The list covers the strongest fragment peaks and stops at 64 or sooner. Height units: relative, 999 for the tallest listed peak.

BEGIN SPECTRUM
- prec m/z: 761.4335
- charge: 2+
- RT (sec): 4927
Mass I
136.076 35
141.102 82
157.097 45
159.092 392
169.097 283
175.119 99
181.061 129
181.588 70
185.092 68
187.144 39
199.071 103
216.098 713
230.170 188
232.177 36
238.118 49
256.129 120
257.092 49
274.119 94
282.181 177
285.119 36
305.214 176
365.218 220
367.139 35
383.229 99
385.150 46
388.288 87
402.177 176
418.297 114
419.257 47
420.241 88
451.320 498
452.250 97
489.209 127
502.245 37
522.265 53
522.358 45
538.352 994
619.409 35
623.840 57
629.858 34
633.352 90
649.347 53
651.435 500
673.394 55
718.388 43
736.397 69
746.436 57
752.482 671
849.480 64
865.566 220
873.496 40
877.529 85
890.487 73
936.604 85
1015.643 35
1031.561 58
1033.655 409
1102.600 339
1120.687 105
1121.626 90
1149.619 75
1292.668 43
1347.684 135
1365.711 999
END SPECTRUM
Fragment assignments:
mz,ion
141.102,PA-CO internal
157.097,SP-CO internal
159.092,immonium W
169.097,PA internal
185.092,SP internal
199.071,b2-NH3
216.098,b2
238.118,SPA-H2O internal
256.129,SPA internal
274.119,WS internal
282.181,PAL internal
305.214,whole tag
383.229,PALT internal
385.150,b3-NH3
402.177,b3
451.320,y1
489.209,b4
538.352,y2
651.435,y3
752.482,y4
865.566,y5
936.604,y6
1015.643,y7-H2O
1033.655,y7
1120.687,y8
Likeliest peptide: SQWSPALTISK[+304.2071]
Match confidence: near certain
Could also be: none
Molecular formula: C63[13C]7H113N15[15N]2O20
Intensity explained: 61%
Backbone bonds with an ion: 9 of 10
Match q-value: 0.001

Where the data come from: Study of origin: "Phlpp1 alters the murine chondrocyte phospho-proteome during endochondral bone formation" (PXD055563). The sample was obtained from Mus musculus. Conditions of this sample: material: chondrocytes; extract: total protein (unenriched); fraction: 07. Peptides were produced with trypsin as the protease. Tandem mass spectra were obtained on Orbitrap Fusion Lumos.